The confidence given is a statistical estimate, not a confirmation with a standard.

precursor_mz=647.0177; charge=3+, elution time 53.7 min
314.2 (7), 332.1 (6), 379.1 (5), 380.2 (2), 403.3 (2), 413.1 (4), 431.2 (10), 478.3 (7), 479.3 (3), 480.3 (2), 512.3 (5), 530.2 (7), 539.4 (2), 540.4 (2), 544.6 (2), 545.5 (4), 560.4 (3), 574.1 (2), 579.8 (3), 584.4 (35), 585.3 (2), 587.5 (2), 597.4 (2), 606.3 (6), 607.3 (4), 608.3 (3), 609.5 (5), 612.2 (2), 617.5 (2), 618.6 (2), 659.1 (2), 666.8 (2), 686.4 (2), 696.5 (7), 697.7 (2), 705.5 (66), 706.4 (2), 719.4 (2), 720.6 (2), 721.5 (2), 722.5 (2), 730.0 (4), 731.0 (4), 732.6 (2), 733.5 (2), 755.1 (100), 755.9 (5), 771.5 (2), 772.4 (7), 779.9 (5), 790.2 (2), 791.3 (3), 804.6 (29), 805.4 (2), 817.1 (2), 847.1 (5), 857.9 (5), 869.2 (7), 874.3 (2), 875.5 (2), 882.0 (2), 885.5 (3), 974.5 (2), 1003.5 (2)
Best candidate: DSEVVELPANPTLADLKK - 0.90
Modified residues: none; Mass error: +0.2 ppm; Explained intensity: 64%; Cleavages seen: 5 of 17; Order not fixed by the main ion series: D1-E3, E6-L7, P8-N10, P11-K18
Fragment ions: b3-H2O 314.2 | b3 332.1 | b4 431.2 | b5-H2O 512.3 | b5 530.2 | y11++ 584.4 | y13++ 705.5 | y14++ 755.1 | b7 772.4 | y15++ 804.6 | y8 885.5

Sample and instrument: The sample was taken from Trypanosoma cruzi Dm28c. Experimental condition: strain: Dm28c; genotype: wild type. Digestion: trypsin. Spectra were acquired on LTQ Orbitrap XL ETD. The fragment scans are low resolution (about ±0.5 m/z).